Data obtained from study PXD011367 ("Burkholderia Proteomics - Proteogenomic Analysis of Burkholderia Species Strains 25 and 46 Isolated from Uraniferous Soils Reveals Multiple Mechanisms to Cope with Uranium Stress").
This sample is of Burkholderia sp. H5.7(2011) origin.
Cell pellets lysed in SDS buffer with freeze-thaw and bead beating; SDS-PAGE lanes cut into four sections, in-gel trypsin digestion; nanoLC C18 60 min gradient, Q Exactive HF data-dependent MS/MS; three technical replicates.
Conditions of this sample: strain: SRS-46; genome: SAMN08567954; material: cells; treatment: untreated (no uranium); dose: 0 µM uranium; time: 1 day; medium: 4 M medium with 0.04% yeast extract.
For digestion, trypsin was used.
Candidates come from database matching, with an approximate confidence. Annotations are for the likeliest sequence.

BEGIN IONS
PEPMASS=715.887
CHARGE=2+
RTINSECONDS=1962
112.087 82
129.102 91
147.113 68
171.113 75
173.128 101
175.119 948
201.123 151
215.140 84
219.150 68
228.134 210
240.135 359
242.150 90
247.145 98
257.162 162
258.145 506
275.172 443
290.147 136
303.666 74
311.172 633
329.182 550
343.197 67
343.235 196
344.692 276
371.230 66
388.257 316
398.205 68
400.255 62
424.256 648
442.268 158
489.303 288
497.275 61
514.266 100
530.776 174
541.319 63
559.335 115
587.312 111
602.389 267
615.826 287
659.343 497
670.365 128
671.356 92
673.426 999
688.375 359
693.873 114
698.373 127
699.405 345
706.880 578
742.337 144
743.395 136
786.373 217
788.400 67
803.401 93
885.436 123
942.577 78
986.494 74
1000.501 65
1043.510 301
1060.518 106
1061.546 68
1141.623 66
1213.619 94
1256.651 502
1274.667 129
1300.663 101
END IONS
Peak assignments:
- 175.119: y1 +R
- 290.147: y2 +D
- 559.335: y4 +IR
- 688.375: y5 +E
- 803.401: y6 +D
- 530.776: y9^2 +GTV
- 587.312: y10^2 +L
- 615.826: y11^2 +G
- 659.343: y12^2 +S
- 201.123: b2 +IS
- 258.145: b3 +G
- 371.230: b4 +L
- 743.395: b8
- 1141.623: b11 +EIR
- 1256.651: b12 +D
- 541.319: y4-H2O
- 670.365: y5-H2O
- 786.373: y6-NH3
- 885.436: y7-NH3
- 986.494: y8-NH3
- 1043.510: y9-NH3
- 1213.619: y11-NH3
- 1300.663: y12-NH3
- 240.135: b3-H2O
- 173.128: a2
- 343.235: a4
- 706.880: precursor-H2O^2
- 171.113: internal GL
- 228.134: internal GLG
- 329.182: internal GLGT
- 514.266: internal DEIR
- 112.087: imm(R-NH3)
Call: ISGLGTVDEIRDR (confident, 99%)
PTMs: none; Formula: C59H103N19O22; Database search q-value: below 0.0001; Protein match: Adenylate kinase (adk, A0AB73FY15); Residues: 202-214; Order taken from the database: G5-V7, I10-R11